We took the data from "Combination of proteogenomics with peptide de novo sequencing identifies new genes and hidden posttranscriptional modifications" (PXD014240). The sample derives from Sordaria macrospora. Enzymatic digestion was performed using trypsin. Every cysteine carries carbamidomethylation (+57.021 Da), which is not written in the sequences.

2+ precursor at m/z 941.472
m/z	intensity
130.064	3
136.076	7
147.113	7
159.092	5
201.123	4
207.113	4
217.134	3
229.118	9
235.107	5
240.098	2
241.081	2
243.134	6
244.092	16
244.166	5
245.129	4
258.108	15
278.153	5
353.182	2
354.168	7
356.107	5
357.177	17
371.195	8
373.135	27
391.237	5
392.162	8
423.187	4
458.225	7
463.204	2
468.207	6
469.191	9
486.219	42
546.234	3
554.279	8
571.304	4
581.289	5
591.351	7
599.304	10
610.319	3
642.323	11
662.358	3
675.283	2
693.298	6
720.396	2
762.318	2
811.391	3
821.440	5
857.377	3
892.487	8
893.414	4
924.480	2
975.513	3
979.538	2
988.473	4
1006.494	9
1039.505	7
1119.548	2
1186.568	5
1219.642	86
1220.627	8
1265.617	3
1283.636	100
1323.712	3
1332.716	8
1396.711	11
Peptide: IDQELPFM[+15.9949]ATESILMK (prob. 0.99)
Formula: C83H136N18O27S2 | Calculated mass: 1880.9264 Da | Protein: Adenylosuccinate lyase (SMACR_05360, A0A8S8ZNG2) | Location: 352-367 | Organism: Sordaria macrospora | Order taken from the database: I1-D2, P6-F7, S12-I13
Fragment assignments: 147.113 y1, 201.123 a2, 217.134 int. PF-CO, 229.118 b2, 240.098 int. QE-H2O, 243.134 int. EL, 244.092 int. DQ, 245.129 int. PF, 258.108 int. QE, 278.153 y2, 353.182 int. QEL-H2O, 357.177 b3, 371.195 int. QEL, 373.135 int. DQE, 391.237 y3, 392.162 int. PFM[+15.9949], 458.225 a4, 463.204 int. PFM[+15.9949]A, 468.207 b4-H2O, 469.191 b4-NH3, 486.219 b4, 571.304 a5, 581.289 b5-H2O, 591.351 y5, 599.304 b5, 610.319 y11-CH4SO²⁺, 642.323 y11²⁺, 720.396 y6, 821.440 y7, 892.487 y8, 975.513 y9-CH4SO, 1039.505 y9, 1219.642 y11-CH4SO, 1265.617 y11-H2O, 1283.636 y11, 1332.716 y12-CH4SO, 1396.711 y12